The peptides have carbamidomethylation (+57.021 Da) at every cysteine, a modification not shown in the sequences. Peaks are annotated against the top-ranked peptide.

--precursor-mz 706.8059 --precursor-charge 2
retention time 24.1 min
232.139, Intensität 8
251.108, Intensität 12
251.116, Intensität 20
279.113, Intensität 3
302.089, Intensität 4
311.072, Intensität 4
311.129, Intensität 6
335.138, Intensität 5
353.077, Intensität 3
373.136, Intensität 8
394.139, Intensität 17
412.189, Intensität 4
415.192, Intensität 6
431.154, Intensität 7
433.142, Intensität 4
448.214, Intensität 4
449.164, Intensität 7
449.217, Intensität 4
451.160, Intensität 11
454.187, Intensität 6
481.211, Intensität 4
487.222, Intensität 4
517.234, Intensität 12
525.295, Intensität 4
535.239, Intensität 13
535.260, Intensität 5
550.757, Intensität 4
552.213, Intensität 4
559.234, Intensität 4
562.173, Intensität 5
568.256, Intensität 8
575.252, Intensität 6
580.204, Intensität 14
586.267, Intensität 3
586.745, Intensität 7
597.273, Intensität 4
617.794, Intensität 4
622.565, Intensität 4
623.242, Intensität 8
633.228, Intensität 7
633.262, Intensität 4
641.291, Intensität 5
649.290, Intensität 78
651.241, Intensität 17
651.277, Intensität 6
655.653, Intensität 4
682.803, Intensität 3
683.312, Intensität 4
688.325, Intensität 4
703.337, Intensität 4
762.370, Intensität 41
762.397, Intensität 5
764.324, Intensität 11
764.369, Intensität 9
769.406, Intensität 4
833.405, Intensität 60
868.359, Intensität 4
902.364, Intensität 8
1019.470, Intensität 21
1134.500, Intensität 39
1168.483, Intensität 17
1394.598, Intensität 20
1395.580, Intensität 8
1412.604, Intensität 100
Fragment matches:
- 232.14: y2
- 448.21: y4
- 535.24: y5
- 649.29: y6
- 762.37: y7
- 833.41: y8
- 1019.47: y10
- 1134.50: y11
- 641.29: y12++
- 279.11: b2
- 394.14: b3
- 451.16: b4
- 580.20: b5
- 651.24: b6
- 764.32: b7
- 517.23: y5-H2O
- 559.23: y11-NH3++
- 633.23: b6-H2O
- 251.12: a2
- 552.21: a5
- 623.24: a6
- 1412.60: p
- 373.14: int DGEA
- 449.16: int FDGE
Hits: {"MFDGEAINSSEGR": "almost certain"}
Monoisotopic mass: 1411.6038 Da; Error: -4.6 ppm; Cleavages seen: 10 of 12; Organism: Caulobacter vibrioides; Measured neutral mass: 1411.597 Da; Order taken from the database: S10-E11, G12-R13

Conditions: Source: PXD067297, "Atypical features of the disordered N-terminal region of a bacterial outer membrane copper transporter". The biological source of the sample is Caulobacter vibrioides NA1000. Conditions of this sample: strain: NA1000; medium: PYE. Protein cleavage by trypsin. Run on timsTOF Pro.